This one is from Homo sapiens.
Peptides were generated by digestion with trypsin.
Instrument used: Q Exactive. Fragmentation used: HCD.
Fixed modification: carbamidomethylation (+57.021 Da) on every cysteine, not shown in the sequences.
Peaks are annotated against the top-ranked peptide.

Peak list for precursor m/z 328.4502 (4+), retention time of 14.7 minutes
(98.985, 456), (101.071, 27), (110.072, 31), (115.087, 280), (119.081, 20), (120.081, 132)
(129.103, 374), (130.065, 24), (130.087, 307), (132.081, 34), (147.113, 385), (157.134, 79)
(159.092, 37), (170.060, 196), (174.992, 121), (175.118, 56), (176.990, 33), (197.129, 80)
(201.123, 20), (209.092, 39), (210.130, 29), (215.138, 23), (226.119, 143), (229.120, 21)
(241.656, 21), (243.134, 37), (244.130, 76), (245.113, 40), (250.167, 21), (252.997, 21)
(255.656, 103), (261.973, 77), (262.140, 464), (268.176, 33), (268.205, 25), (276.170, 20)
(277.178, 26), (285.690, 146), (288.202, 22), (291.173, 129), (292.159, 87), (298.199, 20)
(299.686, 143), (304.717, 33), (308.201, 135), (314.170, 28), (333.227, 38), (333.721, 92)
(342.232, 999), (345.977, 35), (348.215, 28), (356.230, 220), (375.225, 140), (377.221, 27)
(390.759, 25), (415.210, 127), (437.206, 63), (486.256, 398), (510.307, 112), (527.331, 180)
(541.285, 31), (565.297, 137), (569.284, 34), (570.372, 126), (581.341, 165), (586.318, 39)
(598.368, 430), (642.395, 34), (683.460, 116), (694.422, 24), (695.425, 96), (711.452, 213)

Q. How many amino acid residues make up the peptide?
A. Length: 11 residues.

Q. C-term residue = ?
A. That is lysine (K).

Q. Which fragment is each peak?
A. 101.07 is imm Q | 129.10 is y1-18 | 130.09 is y1-17 | 147.11 is y1 | 201.12 is internal ID-28 | 215.14 is internal IE-28 | 226.12 is internal PQ | 229.12 is internal ID | 243.13 is internal IE | 244.13 is y2-18 | 245.11 is y2-17 | 255.66 is b4-17^2+ | 262.14 is y2 | 268.18 is b2-17 | 291.17 is b5-17^2+ | 292.16 is y5-17^2+ | 299.69 is b5^2+ | 314.17 is internal IEA | 356.23 is b6^2+ | 375.23 is y3 | 486.26 is y4-17 | 510.31 is b4-17 | 527.33 is b4 | 570.37 is a5 | 581.34 is b5-17 | 598.37 is b5 | 683.46 is a6 | 694.42 is b6-17 | 711.45 is b6

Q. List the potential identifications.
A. KRIEAIPQIDK
Conf.: 0.99
Runners-up: none

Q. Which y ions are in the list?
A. y1, y2 and y3.

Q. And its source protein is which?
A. Glutathione S-transferase class-mu 26 kDa isozyme (P08515, Schistosoma japonicum), residues 181 to 191.

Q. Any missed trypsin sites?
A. 2 altogether: after K1 and R2.